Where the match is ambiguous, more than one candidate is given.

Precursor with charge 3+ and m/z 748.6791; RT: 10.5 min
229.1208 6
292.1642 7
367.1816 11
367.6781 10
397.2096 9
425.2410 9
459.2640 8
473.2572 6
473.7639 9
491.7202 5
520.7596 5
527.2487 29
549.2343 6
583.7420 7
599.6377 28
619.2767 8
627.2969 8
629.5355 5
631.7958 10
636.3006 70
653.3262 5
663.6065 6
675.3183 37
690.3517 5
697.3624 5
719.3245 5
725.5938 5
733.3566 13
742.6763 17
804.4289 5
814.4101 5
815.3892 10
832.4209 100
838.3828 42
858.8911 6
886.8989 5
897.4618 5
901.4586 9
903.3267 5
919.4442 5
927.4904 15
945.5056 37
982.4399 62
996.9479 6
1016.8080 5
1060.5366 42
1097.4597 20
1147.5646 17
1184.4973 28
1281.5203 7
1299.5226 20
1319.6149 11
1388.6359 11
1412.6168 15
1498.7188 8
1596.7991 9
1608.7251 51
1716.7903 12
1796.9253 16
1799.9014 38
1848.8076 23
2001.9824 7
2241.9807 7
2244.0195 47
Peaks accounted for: {"397.2096": "y3+ +YSK", "675.3183": "y5+ +FM", "838.3828": "y6+ +Y", "982.4399": "y8+ +GS", "491.7202": "y8++", "1097.4597": "y9+ +D", "549.2343": "y9++", "1184.4973": "y10+ +S", "1299.5226": "y11+ +D", "1412.6168": "y12+ +L", "1608.7251": "y14+ +PV", "292.1642": "b2+ +YK", "636.3006": "b5+ +NTE", "733.3566": "b6+ +P", "367.1816": "b6++", "832.4209": "b7+ +V", "945.5056": "b8+ +L", "473.2572": "b8++", "1060.5366": "b9+ +D", "1147.5646": "b10+ +S", "631.7958": "b11++ +D", "1319.6149": "b12+ +G", "1716.7903": "b15+ +SYF", "858.8911": "b15++", "583.7420": "y10-H2O++", "1281.5203": "y11-H2O+", "619.2767": "b5-NH3+", "814.4101": "b7-H2O+", "815.3892": "b7-NH3+", "927.4904": "b8-H2O+", "1388.6359": "b13-H2O+", "996.9479": "b17-H2O++", "804.4289": "a7+", "742.6763": "precursor-H2O+++", "2244.0195": "precursor+", "229.1208": "int. LD", "425.2410": "int. PVLD", "627.2969": "int. PVLDSD"}
What it could be:
#1 YKNTEPVLDSDGSYFMYSK	very high
PTMs: none
Elemental formula: C101H146N22O34S
Precursor error: +2.8 ppm
Explained intensity: 75%
Bond coverage: 13 of 18
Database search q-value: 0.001

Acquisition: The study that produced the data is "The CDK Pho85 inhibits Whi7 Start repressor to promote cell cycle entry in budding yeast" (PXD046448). Sample origin: Saccharomyces cerevisiae. Anti-HA immunoprecipitation of Whi7-HA, SP3 cleanup, trypsin digestion, TiO2 phosphopeptide enrichment, Evosep One LC, timsTOF Flex ddaPASEF positive mode. Conditions of this sample: genotype: wild type. Enzymatic digestion was performed using trypsin.